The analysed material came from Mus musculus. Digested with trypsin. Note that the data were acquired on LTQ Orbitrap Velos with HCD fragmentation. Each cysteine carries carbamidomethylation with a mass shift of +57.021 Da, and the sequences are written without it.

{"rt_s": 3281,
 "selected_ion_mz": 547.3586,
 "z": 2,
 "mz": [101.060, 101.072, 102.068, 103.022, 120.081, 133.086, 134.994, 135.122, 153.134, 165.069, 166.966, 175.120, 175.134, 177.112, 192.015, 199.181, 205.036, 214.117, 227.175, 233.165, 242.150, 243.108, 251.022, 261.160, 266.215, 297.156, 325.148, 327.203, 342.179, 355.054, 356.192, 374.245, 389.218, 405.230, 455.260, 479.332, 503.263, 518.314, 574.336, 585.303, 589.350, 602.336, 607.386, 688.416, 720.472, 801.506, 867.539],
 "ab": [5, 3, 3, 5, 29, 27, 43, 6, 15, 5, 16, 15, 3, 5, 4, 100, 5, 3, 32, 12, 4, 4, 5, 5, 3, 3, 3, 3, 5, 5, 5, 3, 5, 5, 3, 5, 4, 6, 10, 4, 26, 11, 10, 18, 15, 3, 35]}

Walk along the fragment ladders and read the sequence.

The precursor's neutral mass is 1092.703 Da, given m/z 547.3586 and charge 2+.

Start at 19.018 (water plus a proton) and follow the y series from the C-terminus:
y1 153.134: +134.116 = K(+6.02)
y2 266.215: +113.081 = L/I
y4 479.332: +213.117 = a gap that fits G + R, or N + V (order open)
y5 607.386: +128.054 = Q
y6 720.472: +113.086 = L/I
y7 867.539: +147.067 = F
Gap between the last y ion and the whole peptide (MH+): 226.17 = a mass that would fit L/I + L/I

From the N-terminus, the b series, with one proton (1.007) as its origin:
b2 227.175: +226.168 = a mass that would fit L/I + L/I
b3 374.245: +147.070 = F

The steps fix (226.168 Da)FLQ(213.117 Da)LK[Label:13C(6)], where a mass stands for residues that they leave open. L stands for leucine or isoleucine, which have the same mass.

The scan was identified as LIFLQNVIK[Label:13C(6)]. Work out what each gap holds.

226.168 Da is LI, whose residues add up to 226.168.
213.117 Da is NV, whose residues add up to 213.111.
Whole peptide: calculated 1092.700 Da, measured 1092.703.

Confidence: very high, 99%
Peak annotations: [(101.072, "imm Q"), (120.081, "imm F"), (135.122, "y1-H2O"), (153.134, "y1"), (199.181, "a2"), (214.117, "int(NV)"), (227.175, "b2"), (233.165, "int(IF-CO)"), (242.150, "int(LQ)"), (243.108, "int(QN)"), (261.160, "int(IF)"), (266.215, "y2"), (327.203, "int(NVI)"), (342.179, "int(QNV)"), (356.192, "int(LQN)"), (374.245, "b3"), (389.218, "int(FLQ)"), (455.260, "int(LQNV)"), (479.332, "y4"), (503.263, "int(FLQN)"), (607.386, "y5"), (720.472, "y6"), (867.539, "y7")]